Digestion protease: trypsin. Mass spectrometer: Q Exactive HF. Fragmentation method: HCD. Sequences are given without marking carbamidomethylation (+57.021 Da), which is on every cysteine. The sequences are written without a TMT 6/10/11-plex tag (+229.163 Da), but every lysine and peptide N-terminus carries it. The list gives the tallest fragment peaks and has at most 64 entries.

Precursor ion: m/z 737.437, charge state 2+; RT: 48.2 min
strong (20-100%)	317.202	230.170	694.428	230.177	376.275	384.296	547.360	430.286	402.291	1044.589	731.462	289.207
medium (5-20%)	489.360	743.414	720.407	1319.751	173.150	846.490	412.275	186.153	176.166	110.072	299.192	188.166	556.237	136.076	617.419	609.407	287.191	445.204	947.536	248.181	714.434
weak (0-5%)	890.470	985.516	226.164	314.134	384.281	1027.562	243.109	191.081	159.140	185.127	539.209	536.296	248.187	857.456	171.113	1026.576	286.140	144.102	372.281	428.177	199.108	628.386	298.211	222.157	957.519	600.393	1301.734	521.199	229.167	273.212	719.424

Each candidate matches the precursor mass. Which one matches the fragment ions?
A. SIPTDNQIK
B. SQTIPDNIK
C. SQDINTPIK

A. Matched b and y fragment ions: 13 for A, 4 for B and 4 for C.

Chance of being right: 0.99
Peak annotations: internal PT-28 171.113; internal PT 199.108; tag ion 230.170; internal NQ 243.109; a1 289.207; internal PTD 314.134; b1 317.202; y1 376.275; a2 402.291; b2-18 412.275; internal PTDN 428.177; b2 430.286; y2 489.360; internal PTDNQ 556.237; y3-17 600.393; y3 617.419; b4 628.386; y4-17 714.434; y4 731.462; b5 743.414; y5 846.490; b6 857.456; y6 947.536; a7 957.519; b7 985.516; y7-18 1026.576; y7-17 1027.562; y7 1044.589